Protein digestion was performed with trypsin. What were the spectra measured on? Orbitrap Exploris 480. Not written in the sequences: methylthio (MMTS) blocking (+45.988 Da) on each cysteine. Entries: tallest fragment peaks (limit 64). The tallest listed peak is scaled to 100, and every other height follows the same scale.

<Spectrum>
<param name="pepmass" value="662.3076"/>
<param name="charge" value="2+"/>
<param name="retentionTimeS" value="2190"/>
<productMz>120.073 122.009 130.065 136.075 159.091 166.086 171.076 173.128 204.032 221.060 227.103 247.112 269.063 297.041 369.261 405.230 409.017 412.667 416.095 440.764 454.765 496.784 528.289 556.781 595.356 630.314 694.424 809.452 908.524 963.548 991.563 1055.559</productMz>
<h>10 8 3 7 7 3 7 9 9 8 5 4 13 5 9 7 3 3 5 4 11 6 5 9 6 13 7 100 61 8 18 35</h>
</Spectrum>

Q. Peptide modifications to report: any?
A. Yes, the peptide bears oxidation on M9.

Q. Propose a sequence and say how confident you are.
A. LVRPEVDVM[Oxidation]CT
Confidence: 0.99

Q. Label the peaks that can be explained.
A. 227.10 internal PE, 247.11 internal VM[Oxidation], 269.06 y2, 297.04 internal M[Oxidation]C, 369.26 b3, 405.23 b7++, 416.10 y3, 454.77 b8++, 528.29 b9++, 595.36 b5, 630.31 precursor-CH4SO++, 694.42 b6, 809.45 b7, 908.52 b8, 991.56 b9-CH4SO, 1055.56 b9

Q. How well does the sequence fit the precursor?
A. The calculated m/z is 662.3089, so the error is -2.0 ppm.

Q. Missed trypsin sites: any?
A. Missed cleavages: none.

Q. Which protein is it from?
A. Albumin (ALB, P02768), residues 139 to 149.

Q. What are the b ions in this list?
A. b3, b5, b6, b7, b8 and b9.